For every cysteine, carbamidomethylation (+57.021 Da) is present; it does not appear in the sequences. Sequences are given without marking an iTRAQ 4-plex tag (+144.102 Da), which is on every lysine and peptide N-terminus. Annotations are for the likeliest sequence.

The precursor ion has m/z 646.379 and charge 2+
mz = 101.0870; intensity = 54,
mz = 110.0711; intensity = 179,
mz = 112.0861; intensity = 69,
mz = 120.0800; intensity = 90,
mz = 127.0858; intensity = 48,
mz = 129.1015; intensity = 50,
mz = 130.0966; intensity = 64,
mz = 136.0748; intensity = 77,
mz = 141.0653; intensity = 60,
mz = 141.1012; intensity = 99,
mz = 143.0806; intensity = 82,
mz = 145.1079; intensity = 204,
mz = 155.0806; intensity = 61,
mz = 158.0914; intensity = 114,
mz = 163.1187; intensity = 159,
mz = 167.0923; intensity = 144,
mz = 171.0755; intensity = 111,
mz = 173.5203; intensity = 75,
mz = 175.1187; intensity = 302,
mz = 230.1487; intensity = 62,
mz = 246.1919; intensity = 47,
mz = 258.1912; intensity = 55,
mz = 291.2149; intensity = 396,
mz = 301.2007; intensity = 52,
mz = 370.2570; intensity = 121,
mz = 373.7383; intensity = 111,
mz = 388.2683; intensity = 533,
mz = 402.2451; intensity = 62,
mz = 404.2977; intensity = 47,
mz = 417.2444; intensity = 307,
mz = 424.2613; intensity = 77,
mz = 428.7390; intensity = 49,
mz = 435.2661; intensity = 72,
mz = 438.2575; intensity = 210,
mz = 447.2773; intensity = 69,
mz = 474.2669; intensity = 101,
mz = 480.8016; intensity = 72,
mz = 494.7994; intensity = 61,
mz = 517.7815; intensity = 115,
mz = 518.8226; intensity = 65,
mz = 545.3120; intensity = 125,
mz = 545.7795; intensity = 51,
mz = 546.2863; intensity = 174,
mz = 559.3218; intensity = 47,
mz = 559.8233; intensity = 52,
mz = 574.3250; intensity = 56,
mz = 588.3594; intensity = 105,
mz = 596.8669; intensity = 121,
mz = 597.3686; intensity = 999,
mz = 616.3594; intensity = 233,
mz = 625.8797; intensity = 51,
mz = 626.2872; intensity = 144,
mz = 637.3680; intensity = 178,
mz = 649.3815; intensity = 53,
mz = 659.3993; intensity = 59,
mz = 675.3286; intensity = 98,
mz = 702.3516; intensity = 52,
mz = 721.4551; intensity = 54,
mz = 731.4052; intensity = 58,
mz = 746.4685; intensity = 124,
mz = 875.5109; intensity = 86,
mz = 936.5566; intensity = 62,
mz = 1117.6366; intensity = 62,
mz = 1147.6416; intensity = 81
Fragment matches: 175.1187 -> y1; 417.2444 -> y3; 546.2863 -> y4; 675.3286 -> y5; 474.2669 -> y6++; 517.7815 -> y7++; 258.1912 -> b1; 746.4685 -> b4; 373.7383 -> b4++; 875.5109 -> b5; 438.2575 -> b5++; 494.7994 -> b6++; 1117.6366 -> b7; 559.3218 -> b7++; 158.0914 -> y1-NH3; 637.3680 -> parent-H2O++; 112.0861 -> R-NH3 immonium; 145.1079 -> intact tag; 559.8233 -> b7++ isotope
Matches:
1) LSKEEIER (near certain)
PTMs: only the fixed ones | Formula: C50[13C]6H98N14[15N]2O18 | Share of listed intensity explained: 31% | Bonds covered: 7 of 7 | Neutral mass: 1290.743 Da

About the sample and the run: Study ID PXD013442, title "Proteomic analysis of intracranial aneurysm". The biological material was derived from Homo sapiens. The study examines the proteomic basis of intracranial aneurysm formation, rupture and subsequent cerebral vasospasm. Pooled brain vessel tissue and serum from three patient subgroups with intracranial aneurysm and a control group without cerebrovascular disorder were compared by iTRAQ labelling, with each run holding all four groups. Sample conditions: material: brain vessel tissue; groups in itraq mix: control and three intracranial aneurysm subgroups (pooled). The protease used was trypsin. Fragmentation: HCD; instrument: LTQ Orbitrap.